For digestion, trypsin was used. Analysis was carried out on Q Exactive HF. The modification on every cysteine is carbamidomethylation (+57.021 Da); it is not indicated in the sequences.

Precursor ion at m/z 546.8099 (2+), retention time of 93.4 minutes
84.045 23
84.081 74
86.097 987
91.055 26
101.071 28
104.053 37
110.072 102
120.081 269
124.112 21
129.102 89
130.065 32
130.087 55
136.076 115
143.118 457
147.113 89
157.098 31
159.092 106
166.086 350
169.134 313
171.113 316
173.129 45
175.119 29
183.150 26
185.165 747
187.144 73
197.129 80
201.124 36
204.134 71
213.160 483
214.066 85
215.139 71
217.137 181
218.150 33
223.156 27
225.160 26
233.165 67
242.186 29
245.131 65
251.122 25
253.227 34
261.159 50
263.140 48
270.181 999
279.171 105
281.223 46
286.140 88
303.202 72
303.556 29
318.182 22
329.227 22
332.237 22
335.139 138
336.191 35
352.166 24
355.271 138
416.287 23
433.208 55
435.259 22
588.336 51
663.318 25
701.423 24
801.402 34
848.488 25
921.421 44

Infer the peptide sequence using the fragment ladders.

The precursor at m/z 546.8099 with charge 2+ has a neutral mass of 1091.605 Da.

y ladder, starting at 19.018 for water plus a proton, read from the C-terminus:
y1 147.113: +128.095 = K
y2 204.134: +57.021 = G
y3 303.202: +99.068 = V
y4 416.287: +113.085 = L/I
y6 588.336: +172.049 = a gap (could be D + G, in either order)
y7 701.423: +113.087 = L/I
y8 848.488: +147.065 = F
Delta mass, final y ion to intact peptide (MH+): 244.12 = a gap (could be F + P, or L/I + M, in either order)

So far the sequence reads [244.12]FL[172.049]LVGK, with masses in place of the unread parts. Any L could be I.

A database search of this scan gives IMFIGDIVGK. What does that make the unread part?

IM accounts for the 244.12 gap (calc. 244.125).
GD accounts for the 172.049 gap (calc. 172.048).
Whole peptide: calculated 1091.605 Da, measured 1091.605.

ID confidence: 0.99
Ions assigned:
| m/z | ion |
|---|---|
| 84.081 | immonium K-NH3 |
| 86.097 | immonium L/I |
| 104.053 | immonium M |
| 120.081 | immonium F |
| 129.102 | y1-H2O |
| 130.087 | y1-NH3 |
| 147.113 | y1 |
| 204.134 | y2 |
| 217.137 | a2 |
| 245.131 | b2 |
| 270.181 | int(IVG) |
| 286.140 | int(IGD) |
| 303.202 | y3 |
| 318.182 | int(FIG) |
| 416.287 | y4 |
| 433.208 | int(FIGD) |
| 588.336 | y6 |
| 701.423 | y7 |
| 848.488 | y8 |